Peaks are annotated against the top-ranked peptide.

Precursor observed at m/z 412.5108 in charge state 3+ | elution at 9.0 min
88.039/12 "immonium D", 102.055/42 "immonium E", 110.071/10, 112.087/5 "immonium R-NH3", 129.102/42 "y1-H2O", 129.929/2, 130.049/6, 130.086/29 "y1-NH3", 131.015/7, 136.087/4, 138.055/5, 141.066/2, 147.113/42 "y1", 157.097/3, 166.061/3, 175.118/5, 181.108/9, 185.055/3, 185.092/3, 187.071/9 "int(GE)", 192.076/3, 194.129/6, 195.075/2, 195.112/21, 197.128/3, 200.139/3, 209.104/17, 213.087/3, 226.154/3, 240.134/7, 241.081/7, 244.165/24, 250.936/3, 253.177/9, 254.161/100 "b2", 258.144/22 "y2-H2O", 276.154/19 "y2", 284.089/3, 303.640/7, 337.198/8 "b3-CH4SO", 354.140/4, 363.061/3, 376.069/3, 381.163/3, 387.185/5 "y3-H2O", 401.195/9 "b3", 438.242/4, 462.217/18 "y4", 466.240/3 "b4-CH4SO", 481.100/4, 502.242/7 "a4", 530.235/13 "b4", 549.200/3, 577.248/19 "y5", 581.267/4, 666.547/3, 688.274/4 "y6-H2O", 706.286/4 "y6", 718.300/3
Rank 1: RPM(ox)EEDGEEK [secure, 99%]
Formula: C48H78N14O22S; Monoisotopic mass: 1234.5136 Da; Precursor mass error: -2.4 ppm; Bond coverage: 7 of 9; Protein: Interleukin enhancer-binding factor 3 (ILF3, Q12906); Protein's organism: Homo sapiens; Observed mass: 1234.511 Da; Stretches of unproven order: R1-P2, G7-E8

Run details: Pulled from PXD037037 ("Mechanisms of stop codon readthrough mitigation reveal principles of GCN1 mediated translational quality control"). The study's record names Caenorhabditis elegans and Homo sapiens. Cleaved with trypsin. Instrument: Q Exactive HF; fragmentation: HCD.